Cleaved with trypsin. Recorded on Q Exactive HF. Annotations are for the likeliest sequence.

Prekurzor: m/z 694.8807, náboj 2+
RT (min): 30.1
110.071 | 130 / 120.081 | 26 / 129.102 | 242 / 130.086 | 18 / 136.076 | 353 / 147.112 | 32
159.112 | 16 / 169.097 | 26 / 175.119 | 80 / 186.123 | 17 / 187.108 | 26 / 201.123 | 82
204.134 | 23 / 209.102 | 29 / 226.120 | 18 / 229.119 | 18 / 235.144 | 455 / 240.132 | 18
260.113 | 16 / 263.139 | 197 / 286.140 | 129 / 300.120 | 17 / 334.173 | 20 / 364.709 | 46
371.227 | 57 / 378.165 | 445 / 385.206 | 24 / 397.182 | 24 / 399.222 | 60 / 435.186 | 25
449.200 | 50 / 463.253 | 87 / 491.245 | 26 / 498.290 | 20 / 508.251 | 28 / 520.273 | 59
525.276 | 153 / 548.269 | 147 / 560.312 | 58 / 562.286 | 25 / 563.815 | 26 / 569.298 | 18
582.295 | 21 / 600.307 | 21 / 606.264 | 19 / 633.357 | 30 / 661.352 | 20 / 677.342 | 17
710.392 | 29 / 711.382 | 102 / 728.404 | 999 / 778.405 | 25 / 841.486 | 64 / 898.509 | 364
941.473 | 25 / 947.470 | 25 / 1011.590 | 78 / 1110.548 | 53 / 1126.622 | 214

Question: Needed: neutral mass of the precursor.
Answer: 1387.747 Da, found by subtracting 1.00728 from the m/z and multiplying the difference by 2.

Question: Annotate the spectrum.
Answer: [(147.112, "y1 +K"), (204.134, "y2 +G"), (560.312, "y5 +NNK"), (728.404, "y7 +PA"), (364.709, "y7 2+"), (841.486, "y8 +I"), (898.509, "y9 +G"), (1011.590, "y10 +I"), (1126.622, "y11 +D"), (563.815, "y11 2+"), (263.139, "b2 +YV"), (378.165, "b3 +D"), (491.245, "b4 +I"), (548.269, "b5 +G"), (661.352, "b6 +I"), (129.102, "y1-H2O"), (130.086, "y1-NH3"), (186.123, "y2-H2O"), (187.108, "y2-NH3"), (711.382, "y7-NH3"), (235.144, "a2"), (463.253, "a4"), (520.273, "a5"), (633.357, "a6"), (169.097, "int PA"), (201.123, "int DI-CO"), (229.119, "int DI"), (286.140, "int DIG"), (385.206, "int VDIG"), (397.182, "int PANN"), (399.222, "int DIGI"), (525.276, "int PANNK"), (582.295, "int PANNKG"), (136.076, "immonium Y")]

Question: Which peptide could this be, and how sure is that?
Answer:
  YVDIGIPANNKGK, confident, 99%